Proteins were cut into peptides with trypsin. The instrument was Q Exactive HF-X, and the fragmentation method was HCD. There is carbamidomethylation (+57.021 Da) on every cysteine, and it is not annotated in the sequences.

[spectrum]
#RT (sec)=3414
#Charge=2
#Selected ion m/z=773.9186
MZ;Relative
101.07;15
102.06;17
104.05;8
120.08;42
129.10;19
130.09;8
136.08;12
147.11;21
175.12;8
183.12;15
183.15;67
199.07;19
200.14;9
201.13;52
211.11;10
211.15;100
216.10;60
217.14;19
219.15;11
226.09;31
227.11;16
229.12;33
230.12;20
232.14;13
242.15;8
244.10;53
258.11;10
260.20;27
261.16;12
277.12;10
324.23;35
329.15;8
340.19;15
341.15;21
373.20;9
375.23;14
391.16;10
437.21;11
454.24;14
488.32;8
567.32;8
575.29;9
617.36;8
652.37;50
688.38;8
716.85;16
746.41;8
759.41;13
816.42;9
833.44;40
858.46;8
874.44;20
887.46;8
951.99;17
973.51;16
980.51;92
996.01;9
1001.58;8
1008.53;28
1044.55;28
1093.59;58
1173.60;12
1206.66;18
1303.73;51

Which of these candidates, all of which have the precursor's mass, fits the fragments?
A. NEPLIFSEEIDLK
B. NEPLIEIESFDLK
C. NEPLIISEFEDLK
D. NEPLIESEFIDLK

Choose A, NEPLIFSEEIDLK. Matches among the b and y ions: 15 for A, 12 for B, 12 for C and 13 for D.

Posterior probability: 0.99
Peak annotations: 211.15 PL internal, 980.51 y_8, 183.15 PL-CO internal, 216.10 a_2, 1093.59 y_9, 244.10 b_2, 201.13 ID-CO internal, 1303.73 y_11, 652.37 y_11(2+), 120.08 Imm-F, 833.44 y_7, 324.23 PLI internal, 229.12 ID internal, 226.09 b_2-H2O, 260.20 y_2, 341.15 b_3, 147.11 y_1, 129.10 y_1-H2O, 102.06 Imm-E, 227.11 EP internal, 340.19 EPL internal, 454.24 b_4, 375.23 y_3, 437.21 b_4-NH3, 567.32 b_5, 488.32 y_4, 130.09 y_1-NH3, 746.41 y_6, 617.36 y_5